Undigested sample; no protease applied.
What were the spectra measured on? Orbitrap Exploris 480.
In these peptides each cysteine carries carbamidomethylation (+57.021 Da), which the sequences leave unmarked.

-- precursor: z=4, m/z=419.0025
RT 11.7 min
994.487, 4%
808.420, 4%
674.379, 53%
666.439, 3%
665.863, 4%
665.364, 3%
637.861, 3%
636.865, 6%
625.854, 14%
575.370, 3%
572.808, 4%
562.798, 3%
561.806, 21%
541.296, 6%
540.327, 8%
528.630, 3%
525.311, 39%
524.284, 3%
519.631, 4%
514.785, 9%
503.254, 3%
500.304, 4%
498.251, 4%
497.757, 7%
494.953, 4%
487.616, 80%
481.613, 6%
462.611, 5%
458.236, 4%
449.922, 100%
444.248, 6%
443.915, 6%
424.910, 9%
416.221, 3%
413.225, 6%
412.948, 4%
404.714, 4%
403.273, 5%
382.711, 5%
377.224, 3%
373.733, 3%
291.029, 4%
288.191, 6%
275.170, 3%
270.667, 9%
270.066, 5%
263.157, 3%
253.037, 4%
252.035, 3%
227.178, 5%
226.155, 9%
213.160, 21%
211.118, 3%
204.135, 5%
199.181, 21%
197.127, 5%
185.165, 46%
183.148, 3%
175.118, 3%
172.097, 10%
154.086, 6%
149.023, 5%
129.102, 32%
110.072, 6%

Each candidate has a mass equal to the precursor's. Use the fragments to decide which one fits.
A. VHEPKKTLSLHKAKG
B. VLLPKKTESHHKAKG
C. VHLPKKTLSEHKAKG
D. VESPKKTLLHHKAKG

B; VLLPKKTESHHKAKG.

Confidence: almost certain, 99%
Assignments: y12^3+ at 449.922, y13^3+ at 487.616, y12^2+ at 674.379, a2 at 185.165, y14^3+ at 525.311, LL-CO internal at 199.181, y10^2+ at 561.806, b2 at 213.160, y11^2+ at 625.854, y5^2+ at 270.667, PK internal at 226.155, y5 at 540.327, y9^2+ at 497.757, immonium H at 110.072, y7^2+ at 382.711, y2 at 204.135, LL internal at 227.178, y12-NH3^2+ at 665.863, y3 at 275.170